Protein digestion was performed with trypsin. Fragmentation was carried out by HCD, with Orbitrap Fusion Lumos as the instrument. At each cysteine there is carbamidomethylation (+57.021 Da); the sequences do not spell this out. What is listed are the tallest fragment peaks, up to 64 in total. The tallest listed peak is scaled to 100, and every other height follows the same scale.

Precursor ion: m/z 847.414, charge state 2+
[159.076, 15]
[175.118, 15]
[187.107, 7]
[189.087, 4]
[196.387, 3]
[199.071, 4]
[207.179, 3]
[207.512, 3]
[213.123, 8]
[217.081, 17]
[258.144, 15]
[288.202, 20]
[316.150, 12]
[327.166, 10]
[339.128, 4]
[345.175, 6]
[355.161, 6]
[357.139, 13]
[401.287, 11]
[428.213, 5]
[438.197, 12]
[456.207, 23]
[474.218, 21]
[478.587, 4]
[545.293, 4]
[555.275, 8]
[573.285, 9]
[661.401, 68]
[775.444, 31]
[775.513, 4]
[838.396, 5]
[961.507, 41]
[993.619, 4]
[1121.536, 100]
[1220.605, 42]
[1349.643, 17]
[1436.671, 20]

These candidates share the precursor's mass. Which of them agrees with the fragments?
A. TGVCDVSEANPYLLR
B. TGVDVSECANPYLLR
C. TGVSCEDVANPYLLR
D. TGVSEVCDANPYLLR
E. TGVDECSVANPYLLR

D

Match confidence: very strong, 99%
Peak identities: b2 = 159.08; y1 = 175.12; internal VS = 187.11; internal SE-CO = 189.09; internal SE-H2O = 199.07; internal SE = 217.08; b3 = 258.14; y2 = 288.20; internal VSE = 316.15; b4-H2O = 327.17; b4 = 345.18; y3 = 401.29; b5-H2O = 456.21; b5 = 474.22; a6 = 545.29; b6-H2O = 555.28; b6 = 573.29; y5 = 661.40; y6 = 775.44; y8 = 961.51; y9 = 1121.54; y10 = 1220.61; y11 = 1349.64; y12 = 1436.67